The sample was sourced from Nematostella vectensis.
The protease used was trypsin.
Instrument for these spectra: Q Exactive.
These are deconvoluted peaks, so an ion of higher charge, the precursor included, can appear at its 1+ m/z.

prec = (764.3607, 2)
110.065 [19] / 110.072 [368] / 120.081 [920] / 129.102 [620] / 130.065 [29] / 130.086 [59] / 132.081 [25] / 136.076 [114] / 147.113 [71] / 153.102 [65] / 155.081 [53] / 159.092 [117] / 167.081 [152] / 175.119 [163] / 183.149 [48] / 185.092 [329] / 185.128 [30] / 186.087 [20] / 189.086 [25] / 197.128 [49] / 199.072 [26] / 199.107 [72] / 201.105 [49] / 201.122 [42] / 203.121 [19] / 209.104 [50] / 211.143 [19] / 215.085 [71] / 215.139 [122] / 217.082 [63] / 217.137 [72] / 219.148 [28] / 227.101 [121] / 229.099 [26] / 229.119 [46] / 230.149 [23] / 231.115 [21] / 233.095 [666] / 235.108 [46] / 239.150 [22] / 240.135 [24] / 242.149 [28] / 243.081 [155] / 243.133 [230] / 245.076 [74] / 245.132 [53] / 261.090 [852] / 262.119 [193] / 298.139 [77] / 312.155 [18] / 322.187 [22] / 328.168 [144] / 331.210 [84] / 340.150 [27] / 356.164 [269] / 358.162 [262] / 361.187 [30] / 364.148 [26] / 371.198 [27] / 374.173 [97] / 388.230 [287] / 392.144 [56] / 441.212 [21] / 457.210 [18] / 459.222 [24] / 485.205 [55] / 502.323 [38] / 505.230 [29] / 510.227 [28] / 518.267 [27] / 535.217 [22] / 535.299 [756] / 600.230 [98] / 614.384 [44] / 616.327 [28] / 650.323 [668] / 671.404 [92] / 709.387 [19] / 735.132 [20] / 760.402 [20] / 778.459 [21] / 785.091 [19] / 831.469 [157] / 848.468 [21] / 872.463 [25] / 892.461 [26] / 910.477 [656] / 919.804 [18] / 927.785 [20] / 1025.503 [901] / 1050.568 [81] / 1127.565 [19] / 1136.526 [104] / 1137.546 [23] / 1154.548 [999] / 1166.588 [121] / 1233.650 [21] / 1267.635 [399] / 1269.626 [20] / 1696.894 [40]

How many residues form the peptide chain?
Its length is 13 residues.

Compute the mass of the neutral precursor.
Neutral mass: 1526.707 Da; formula: (m/z − 1.00728) × 2.

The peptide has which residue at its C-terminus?
Arginine, written R.

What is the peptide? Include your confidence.
EMIEDFLDFGGVR (near certain)

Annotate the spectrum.
imm F (120.081); y1 (175.119); internal LD-CO (201.122); internal IE-CO (215.139); internal ED-CO (217.082); internal MI-CO (217.137); internal LD (229.119); a2 (233.095); b2-H2O (243.081); internal IE (243.133); internal ED (245.076); internal MI (245.132); b2 (261.090); internal FGG (262.119); y3 (331.210); internal IED-H2O (340.150); b3-H2O (356.164); internal IED (358.162); internal FGGV (361.187); b3 (374.173); y4 (388.230); internal EDF (392.144); b4-H2O (485.205); internal IEDF (505.230); y5-NH3 (518.267); y5 (535.299); b5-H2O (600.230); y6 (650.323); y8-H2O (892.461); y8 (910.477); y9 (1025.503); y10 (1154.548); y11 (1267.635)

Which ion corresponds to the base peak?
The peak at m/z 1154.548 is the ion y10, which here means the last 10 residues (EDFLDFGGVR), charge 1+.